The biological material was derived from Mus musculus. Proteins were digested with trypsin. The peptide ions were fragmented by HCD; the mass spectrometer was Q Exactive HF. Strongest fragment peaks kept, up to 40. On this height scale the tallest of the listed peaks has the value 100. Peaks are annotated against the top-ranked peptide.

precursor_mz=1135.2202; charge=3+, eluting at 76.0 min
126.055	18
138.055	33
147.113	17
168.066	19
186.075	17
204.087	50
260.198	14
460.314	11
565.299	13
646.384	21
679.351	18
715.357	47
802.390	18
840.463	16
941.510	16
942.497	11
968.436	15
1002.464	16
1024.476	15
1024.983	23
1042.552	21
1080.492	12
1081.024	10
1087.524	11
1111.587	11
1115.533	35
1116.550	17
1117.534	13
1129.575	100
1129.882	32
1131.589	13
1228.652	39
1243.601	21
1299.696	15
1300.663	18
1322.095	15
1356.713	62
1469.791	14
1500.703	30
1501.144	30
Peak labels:
* 147.113 = y1 +K
* 260.198 = y2 +L
* 460.314 = y4 +SI
* 646.384 = y6 +GE
* 840.463 = y8 +GH
* 941.510 = y9 +T
* 1042.552 = y10 +T
* 1129.575 = y11 +S
* 565.299 = y11^2
* 1228.652 = y12 +V
* 1299.696 = y13 +A
* 1356.713 = y14 +G
* 1469.791 = y15 +L
* 1081.024 = y22^2
* 1116.550 = y23^2 +A
* 715.357 = b7
* 802.390 = b8 +S
* 1002.464 = b10 +PC
* 1115.533 = b11 +I
* 1243.601 = b13 +GA
* 1024.476 = b21^2
* 1111.587 = y11-H2O
* 1024.983 = b21^2 iso1
Best hit: MVGRVGDSPCIGAGGYADNNLGAVSTTGHGESILK
Est. probability: 99%
Elemental formula: C142H231N43O50S2
Monoisotopic mass: 3402.6296 Da
Share of listed intensity explained: 62%
Organism: Mus musculus